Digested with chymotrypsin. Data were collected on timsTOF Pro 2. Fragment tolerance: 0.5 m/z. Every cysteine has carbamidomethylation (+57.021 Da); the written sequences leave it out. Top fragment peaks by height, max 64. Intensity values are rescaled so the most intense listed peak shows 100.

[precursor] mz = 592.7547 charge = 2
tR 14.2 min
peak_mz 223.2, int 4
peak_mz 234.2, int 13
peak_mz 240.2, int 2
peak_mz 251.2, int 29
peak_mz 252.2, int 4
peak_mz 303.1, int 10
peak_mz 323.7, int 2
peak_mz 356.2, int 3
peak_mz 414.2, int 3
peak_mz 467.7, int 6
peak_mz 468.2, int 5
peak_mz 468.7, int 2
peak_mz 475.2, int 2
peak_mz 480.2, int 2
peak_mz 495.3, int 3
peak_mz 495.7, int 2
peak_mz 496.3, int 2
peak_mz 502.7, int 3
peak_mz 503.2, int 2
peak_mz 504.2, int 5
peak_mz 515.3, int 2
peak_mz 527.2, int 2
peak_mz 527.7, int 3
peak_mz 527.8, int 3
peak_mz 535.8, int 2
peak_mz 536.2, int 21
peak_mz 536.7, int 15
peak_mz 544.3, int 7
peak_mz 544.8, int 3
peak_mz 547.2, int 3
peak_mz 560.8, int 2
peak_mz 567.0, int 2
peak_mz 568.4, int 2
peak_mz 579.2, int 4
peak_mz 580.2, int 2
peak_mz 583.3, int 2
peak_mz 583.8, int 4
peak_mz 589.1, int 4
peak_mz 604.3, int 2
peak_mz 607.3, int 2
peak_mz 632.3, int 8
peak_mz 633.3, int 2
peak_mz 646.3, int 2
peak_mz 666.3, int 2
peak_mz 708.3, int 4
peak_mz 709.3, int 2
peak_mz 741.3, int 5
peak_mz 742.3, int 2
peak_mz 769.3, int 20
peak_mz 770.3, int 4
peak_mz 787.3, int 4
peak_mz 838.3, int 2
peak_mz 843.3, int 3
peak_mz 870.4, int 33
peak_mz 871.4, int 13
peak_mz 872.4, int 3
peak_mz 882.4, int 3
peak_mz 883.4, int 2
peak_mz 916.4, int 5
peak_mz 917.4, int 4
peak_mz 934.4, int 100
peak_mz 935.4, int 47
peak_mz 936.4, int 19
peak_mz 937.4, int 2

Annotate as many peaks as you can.
303.1 y2 +HM(ox), 579.2 y4 +FE, 708.3 y5 +E, 934.4 y7 +PE, 536.2 y8(2+) +H, 251.2 b2 +LH, 882.4 b7, 414.2 y3-18, 916.4 y7-18, 234.2 b2-17, 223.2 a2, 883.4 b7 iso1, 917.4 y7-18 iso1, 935.4 y7 iso1

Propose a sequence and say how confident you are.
{"LHPEEFEHM(ox)": "98%"}

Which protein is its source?
Reticulocalbin-1 (RCN1, Q15293), residues 195 to 203.